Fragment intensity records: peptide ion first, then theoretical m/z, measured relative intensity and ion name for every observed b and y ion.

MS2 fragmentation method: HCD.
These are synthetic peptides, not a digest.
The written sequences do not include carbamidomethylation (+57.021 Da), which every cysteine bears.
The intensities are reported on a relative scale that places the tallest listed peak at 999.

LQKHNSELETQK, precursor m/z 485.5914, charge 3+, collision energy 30
[
1. [147.113, 247] (y1)
2. [242.150, 322] (b2)
3. [275.171, 97] (y2)
4. [311.177, 107] (b5^2)
5. [376.219, 408] (y3)
6. [475.756, 129] (b8^2)
7. [505.262, 290] (y4)
8. [540.278, 107] (b9^2)
9. [543.265, 505] (y9^2)
10. [607.312, 999] (y10^2)
11. [618.346, 387] (y5)
12. [671.341, 322] (y11^2)
13. [747.388, 322] (y6)
14. [834.420, 150] (y7)
15. [948.463, 279] (y8)
16. [1085.522, 129] (y9)
]

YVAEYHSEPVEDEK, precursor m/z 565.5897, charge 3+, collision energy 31
[
1. [147.113, 82] (y1)
2. [263.139, 235] (b2)
3. [276.155, 223] (y2)
4. [334.176, 12] (b3)
5. [358.677, 24] (y6^2)
6. [391.182, 94] (y3)
7. [463.219, 12] (b4)
8. [520.225, 71] (y4)
9. [535.243, 282] (y9^2)
10. [616.775, 247] (y10^2)
11. [681.296, 59] (y11^2)
12. [716.346, 259] (y6)
13. [716.815, 999] (y12^2)
14. [766.349, 247] (y13^2)
15. [845.389, 71] (y7)
16. [932.421, 306] (y8)
17. [1069.480, 94] (y9)
18. [1232.543, 35] (y10)
]

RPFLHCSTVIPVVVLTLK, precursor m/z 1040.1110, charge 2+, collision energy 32
[
1. [147.113, 150] (y1)
2. [254.161, 20] (b2)
3. [260.197, 240] (y2)
4. [361.245, 380] (y3)
5. [474.329, 280] (y4)
6. [514.314, 30] (b4)
7. [549.779, 360] (b9^2)
8. [573.397, 160] (y5)
9. [591.397, 120] (y11^2)
10. [606.321, 839] (b10^2)
11. [651.373, 30] (b5)
12. [654.848, 290] (b11^2)
13. [672.465, 70] (y6)
14. [704.382, 769] (b12^2)
15. [753.916, 989] (b13^2)
16. [803.450, 519] (b14^2)
17. [859.992, 100] (b15^2)
18. [868.587, 160] (y8)
19. [898.435, 20] (b7)
20. [910.516, 100] (b16^2)
21. [981.671, 20] (y9)
22. [999.483, 20] (b8)
23. [1098.551, 140] (b9)
24. [1211.635, 999] (b10)
25. [1407.757, 100] (b12)
26. [1506.825, 140] (b13)
27. [1605.893, 150] (b14)
28. [1718.977, 90] (b15)
29. [1820.025, 30] (b16)
]

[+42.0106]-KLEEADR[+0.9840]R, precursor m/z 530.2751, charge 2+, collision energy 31
[
1. [171.113, 999] (b1)
2. [175.119, 649] (y1)
3. [284.197, 659] (b2)
4. [332.204, 849] (y2)
5. [413.239, 180] (b3)
6. [443.219, 20] (b7^2)
7. [445.222, 80] (y7^2)
8. [447.231, 140] (y3)
9. [518.268, 370] (y4)
10. [542.282, 80] (b4)
11. [647.311, 699] (y5)
12. [728.346, 330] (b6)
13. [776.353, 829] (y6)
14. [885.431, 80] (b7)
15. [889.437, 809] (y7)
]

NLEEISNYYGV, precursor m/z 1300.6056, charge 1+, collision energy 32
[
1. [228.134, 589] (b2)
2. [338.171, 80] (y3)
3. [357.177, 400] (b3)
4. [486.219, 999] (b4)
5. [599.304, 200] (b5)
6. [686.336, 80] (b6)
7. [800.378, 50] (b7)
8. [963.442, 330] (b8)
]

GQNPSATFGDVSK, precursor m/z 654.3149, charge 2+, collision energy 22
[
1. [147.113, 20] (y1)
2. [186.087, 759] (b2)
3. [234.145, 70] (y2)
4. [300.130, 490] (b3)
5. [333.213, 40] (y3)
6. [397.183, 30] (b4)
7. [448.240, 20] (y4)
8. [484.215, 20] (b5)
9. [504.753, 250] (y10^2)
10. [505.262, 180] (y5)
11. [555.252, 60] (b6)
12. [561.775, 749] (y11^2)
13. [625.804, 10] (y12^2)
14. [652.330, 110] (y6)
15. [656.300, 30] (b7)
16. [753.378, 160] (y7)
17. [803.368, 20] (b8)
18. [824.415, 90] (y8)
19. [911.447, 100] (y9)
20. [1008.500, 999] (y10)
21. [1074.485, 20] (b11)
22. [1122.543, 360] (y11)
]

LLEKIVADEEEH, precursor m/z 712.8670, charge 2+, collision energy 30
[
1. [156.077, 849] (y1)
2. [227.175, 480] (b2)
3. [285.119, 210] (y2)
4. [356.218, 290] (b3)
5. [414.162, 110] (y3)
6. [484.313, 240] (b4)
7. [535.262, 330] (y9^2)
8. [543.205, 160] (y4)
9. [597.397, 440] (b5)
10. [599.783, 280] (y10^2)
11. [656.325, 160] (y11^2)
12. [658.231, 280] (y5)
13. [696.465, 210] (b6)
14. [729.269, 629] (y6)
15. [767.503, 110] (b7)
16. [828.337, 999] (y7)
17. [882.529, 80] (b8)
18. [941.421, 669] (y8)
19. [1011.572, 50] (b9)
20. [1069.516, 240] (y9)
21. [1140.615, 70] (b10)
22. [1198.559, 290] (y10)
23. [1269.657, 160] (b11)
]

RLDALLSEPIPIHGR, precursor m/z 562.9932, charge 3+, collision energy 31
[
1. [175.119, 20] (y1)
2. [185.103, 20] (y3^2)
3. [232.140, 30] (y2)
4. [290.172, 370] (y5^2)
5. [341.716, 40] (b6^2)
6. [369.199, 100] (y3)
7. [385.219, 50] (b3)
8. [395.240, 60] (y7^2)
9. [449.753, 10] (b8^2)
10. [456.257, 50] (b4)
11. [482.283, 40] (y4)
12. [498.280, 20] (b9^2)
13. [569.341, 260] (b5)
14. [579.336, 999] (y5)
15. [682.425, 160] (b6)
16. [692.420, 40] (y6)
17. [769.457, 80] (b7)
18. [789.473, 270] (y7)
19. [898.499, 380] (b8)
20. [918.516, 20] (y8)
21. [1005.548, 20] (y9)
22. [1108.636, 50] (b10)
]

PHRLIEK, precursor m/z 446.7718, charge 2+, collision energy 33
[
1. [147.113, 759] (y1)
2. [235.119, 330] (b2)
3. [252.656, 110] (b4^2)
4. [276.155, 340] (y2)
5. [309.198, 230] (b5^2)
6. [373.719, 410] (b6^2)
7. [389.239, 230] (y3)
8. [391.220, 360] (b3)
9. [398.245, 849] (y6^2)
10. [502.324, 70] (y4)
11. [504.304, 450] (b4)
12. [617.388, 599] (b5)
13. [658.425, 509] (y5)
14. [746.431, 729] (b6)
15. [795.484, 999] (y6)
]